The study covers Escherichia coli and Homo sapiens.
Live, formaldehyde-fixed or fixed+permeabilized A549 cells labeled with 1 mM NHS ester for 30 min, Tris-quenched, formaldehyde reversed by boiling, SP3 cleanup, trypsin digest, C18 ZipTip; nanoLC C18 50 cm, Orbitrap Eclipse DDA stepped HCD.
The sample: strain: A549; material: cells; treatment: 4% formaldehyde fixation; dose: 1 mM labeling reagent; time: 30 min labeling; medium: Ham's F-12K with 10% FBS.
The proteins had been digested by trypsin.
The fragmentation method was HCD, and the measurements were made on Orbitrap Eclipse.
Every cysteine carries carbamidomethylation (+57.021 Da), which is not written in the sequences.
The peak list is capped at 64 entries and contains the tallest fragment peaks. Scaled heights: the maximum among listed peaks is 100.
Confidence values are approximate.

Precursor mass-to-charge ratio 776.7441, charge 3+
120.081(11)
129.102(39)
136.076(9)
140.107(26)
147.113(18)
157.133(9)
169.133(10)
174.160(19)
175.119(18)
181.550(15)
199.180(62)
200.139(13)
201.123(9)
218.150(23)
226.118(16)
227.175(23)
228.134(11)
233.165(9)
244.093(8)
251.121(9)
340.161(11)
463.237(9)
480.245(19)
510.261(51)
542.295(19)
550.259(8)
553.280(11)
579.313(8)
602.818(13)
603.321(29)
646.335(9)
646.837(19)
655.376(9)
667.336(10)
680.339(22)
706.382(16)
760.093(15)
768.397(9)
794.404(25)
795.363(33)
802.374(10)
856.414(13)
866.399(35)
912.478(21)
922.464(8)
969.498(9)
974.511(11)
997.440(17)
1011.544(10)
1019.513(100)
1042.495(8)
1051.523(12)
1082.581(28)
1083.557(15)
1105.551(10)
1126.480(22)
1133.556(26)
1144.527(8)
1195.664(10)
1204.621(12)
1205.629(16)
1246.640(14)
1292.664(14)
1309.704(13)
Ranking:
1. LIGDAAKN[+0.9840]QVALNPQNTVFDAK	fair, 80%
2. LIGDAAKNQ[+0.9840]VALNPQNTVFDAK	speculative, 10%
Too few site-determining ions to place the modification firmly.
From protein: Heat shock 70 kDa protein 1A (HSPA1A, P0DMV8)
Ion assignments (top candidate):
y9+	1019.513
a2+	199.180
y9++	510.261
y1-H2O+	129.102
b11+	1082.581
y10+	1133.556
y7+	794.404
y2+	218.150
b2+	227.175
b9+	912.478
y4+	480.245
y1+	147.113
int(PQ)	226.118
y11+	1246.640
y2-H2O+	200.139
b13+	1309.704
y20++	1051.523
imm. F	120.081
int(QV)	228.134
int(NPQ)	340.161
b10+	1011.544
b12+	1195.664
y2-NH3+	201.123
int(N[+0.9840]Q)	244.093
y5+	579.313
y8+	922.464